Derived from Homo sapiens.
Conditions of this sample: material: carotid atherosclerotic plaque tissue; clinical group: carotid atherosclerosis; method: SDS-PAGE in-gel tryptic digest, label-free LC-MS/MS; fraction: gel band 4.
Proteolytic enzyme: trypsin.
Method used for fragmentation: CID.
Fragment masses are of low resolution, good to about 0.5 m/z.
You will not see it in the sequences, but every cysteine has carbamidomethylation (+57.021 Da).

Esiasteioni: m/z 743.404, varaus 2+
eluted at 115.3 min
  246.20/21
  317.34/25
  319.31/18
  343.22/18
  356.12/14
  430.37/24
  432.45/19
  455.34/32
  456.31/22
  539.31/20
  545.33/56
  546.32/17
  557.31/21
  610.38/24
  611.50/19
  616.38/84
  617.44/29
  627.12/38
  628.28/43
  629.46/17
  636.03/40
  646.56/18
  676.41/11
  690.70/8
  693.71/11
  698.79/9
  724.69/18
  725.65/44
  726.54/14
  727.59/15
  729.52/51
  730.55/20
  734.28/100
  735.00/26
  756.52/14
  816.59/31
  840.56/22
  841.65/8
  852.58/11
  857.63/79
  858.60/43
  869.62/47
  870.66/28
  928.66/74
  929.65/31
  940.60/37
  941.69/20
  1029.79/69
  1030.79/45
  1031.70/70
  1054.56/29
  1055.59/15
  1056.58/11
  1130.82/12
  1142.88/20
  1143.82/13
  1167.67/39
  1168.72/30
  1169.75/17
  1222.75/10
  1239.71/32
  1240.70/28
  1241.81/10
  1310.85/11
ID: VDQLTAQLADLAAR with an M+1 precursor
Reliability: moderate, 80%
Close rivals: VDQLTAQ(deam)LADLAAR - very weak, 10%
Peak annotations, assuming the first: 246.20 -> y2, 317.34 -> y3, 343.22 -> b3, 430.37 -> y4, 539.31 -> b5-18, 545.33 -> y5, 546.32 -> y5 M+1, 557.31 -> b5, 610.38 -> b6-18, 616.38 -> y6, 617.44 -> y6 M+1, 628.28 -> b6, 629.46 -> b6 M+1, 636.03 -> y12(2+), 693.71 -> y13(2+), 729.52 -> y7, 730.55 -> y7 M+1, 734.28 -> p-18(2+), 756.52 -> b7, 840.56 -> y8-17, 841.65 -> y8-17 M+1, 852.58 -> b8-17, 857.63 -> y8, 858.60 -> y8 M+1, 869.62 -> b8, 870.66 -> b8 M+1, 928.66 -> y9, 929.65 -> y9 M+1, 940.60 -> b9, 941.69 -> b9 M+1, 1029.79 -> y10, 1030.79 -> y10 M+1, 1142.88 -> y11, 1143.82 -> y11 M+1, 1222.75 -> b12-17, 1239.71 -> b12, 1240.70 -> b12 M+1, 1310.85 -> b13